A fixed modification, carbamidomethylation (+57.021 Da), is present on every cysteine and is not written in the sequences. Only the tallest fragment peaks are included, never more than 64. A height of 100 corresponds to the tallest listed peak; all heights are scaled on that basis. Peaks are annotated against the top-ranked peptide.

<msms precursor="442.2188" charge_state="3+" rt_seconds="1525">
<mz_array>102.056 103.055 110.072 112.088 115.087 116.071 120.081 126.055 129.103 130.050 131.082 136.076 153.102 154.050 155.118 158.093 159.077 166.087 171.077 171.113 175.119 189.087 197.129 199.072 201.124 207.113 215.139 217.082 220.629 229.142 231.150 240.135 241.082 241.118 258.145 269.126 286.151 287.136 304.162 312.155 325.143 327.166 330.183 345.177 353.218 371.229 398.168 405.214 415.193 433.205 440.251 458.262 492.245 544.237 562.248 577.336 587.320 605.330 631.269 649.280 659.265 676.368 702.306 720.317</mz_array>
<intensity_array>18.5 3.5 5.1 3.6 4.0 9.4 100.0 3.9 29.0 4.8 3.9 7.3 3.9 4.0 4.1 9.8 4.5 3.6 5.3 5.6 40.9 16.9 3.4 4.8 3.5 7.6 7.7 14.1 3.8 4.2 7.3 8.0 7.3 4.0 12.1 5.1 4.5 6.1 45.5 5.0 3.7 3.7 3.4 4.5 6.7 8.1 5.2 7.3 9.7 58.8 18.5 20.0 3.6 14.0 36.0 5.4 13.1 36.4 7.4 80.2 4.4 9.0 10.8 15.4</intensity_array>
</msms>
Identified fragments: 102.056 (immonium E) | 112.088 (immonium R-NH3) | 120.081 (immonium F) | 131.082 (int. AS-CO) | 158.093 (y1-NH3+) | 159.077 (int. AS) | 175.119 (y1+) | 189.087 (int. SE-CO) | 199.072 (int. SE-H2O) | 201.124 (int. LS) | 217.082 (int. SE) | 220.629 (b4-H2O++) | 240.135 (b2-H2O+) | 241.118 (b2-NH3+) | 258.145 (b2+) | 286.151 (y2-H2O+) | 287.136 (y2-NH3+) | 304.162 (y2+) | 325.143 (y5++) | 353.218 (b3-H2O+) | 371.229 (b3+) | 415.193 (y3-H2O+) | 433.205 (y3+) | 440.251 (b4-H2O+) | 458.262 (b4+) | 544.237 (y4-H2O+) | 562.248 (y4+) | 577.336 (a5+) | 587.320 (b5-H2O+) | 605.330 (b5+) | 631.269 (y5-H2O+) | 649.280 (y5+) | 676.368 (b6+) | 702.306 (y6-H2O+) | 720.317 (y6+)
Plausible peptides:
  KELSFASEEER - firm, 99%
PTMs: none; Elemental formula: C56H89N15O22; Cleavages seen: 9 of 10; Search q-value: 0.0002; Precursor neutral mass: 1323.635 Da; Order not fixed by the main ion series: K1-E2

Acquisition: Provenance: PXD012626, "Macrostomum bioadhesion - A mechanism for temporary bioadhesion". The analysed material came from Macrostomum lignano. Experimental condition: strain: DV1; material: tail tissue; extract: deglycosylated. Digestion of the proteins employed Lys-N. Fragmentation was carried out by HCD, with Q Exactive as the instrument.